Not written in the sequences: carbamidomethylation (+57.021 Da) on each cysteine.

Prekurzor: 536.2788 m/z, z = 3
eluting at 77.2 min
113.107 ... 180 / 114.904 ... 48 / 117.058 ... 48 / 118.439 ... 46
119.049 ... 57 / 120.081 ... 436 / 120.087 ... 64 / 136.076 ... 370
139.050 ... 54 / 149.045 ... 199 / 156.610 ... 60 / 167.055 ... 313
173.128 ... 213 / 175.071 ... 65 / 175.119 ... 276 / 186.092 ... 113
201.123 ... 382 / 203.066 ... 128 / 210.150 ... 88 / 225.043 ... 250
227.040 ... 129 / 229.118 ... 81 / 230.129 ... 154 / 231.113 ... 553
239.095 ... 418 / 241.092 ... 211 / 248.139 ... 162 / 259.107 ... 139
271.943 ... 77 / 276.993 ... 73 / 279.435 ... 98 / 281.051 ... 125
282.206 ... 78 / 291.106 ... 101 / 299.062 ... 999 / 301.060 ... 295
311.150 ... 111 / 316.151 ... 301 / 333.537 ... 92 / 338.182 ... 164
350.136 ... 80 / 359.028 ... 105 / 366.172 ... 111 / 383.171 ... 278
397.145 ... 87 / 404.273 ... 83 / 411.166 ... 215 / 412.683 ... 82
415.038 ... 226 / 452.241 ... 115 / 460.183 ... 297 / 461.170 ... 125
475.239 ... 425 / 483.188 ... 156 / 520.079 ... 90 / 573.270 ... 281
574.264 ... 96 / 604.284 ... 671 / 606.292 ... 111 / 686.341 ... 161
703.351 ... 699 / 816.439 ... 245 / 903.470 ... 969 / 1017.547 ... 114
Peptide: QFSDLISLVEHYR
Probability correct: 0.99
Lower-ranked matches: n/a
Bond coverage: 7 of 12; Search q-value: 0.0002; Organism: Elysia crispata; Measured neutral mass: 1605.815 Da; Residues the ladder does not order: Q1-I6
Fragment ions:
y1	175.119
y2	338.182
y3	475.239
y4	604.284
y5	703.351
y6	816.439
y7	903.470
y7(2+)	452.241
b2-17	259.107
b4-18	460.183
b4-17	461.170
b5-18	573.270
a2	248.139
int(IS-28)	173.128
int(SD-28)	175.071
int(IS)	201.123
int(SD)	203.066
int(DL)	229.118
int(SDL)	316.151
int(FSD)	350.136
imm(F)	120.081
imm(Y)	136.076

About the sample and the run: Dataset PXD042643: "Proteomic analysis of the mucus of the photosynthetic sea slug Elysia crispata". Sample origin: Elysia crispata. Recorded for this sample: material: mucus; time: adult. Cleaved with trypsin. MS instrument: Q Exactive | fragmentation: HCD.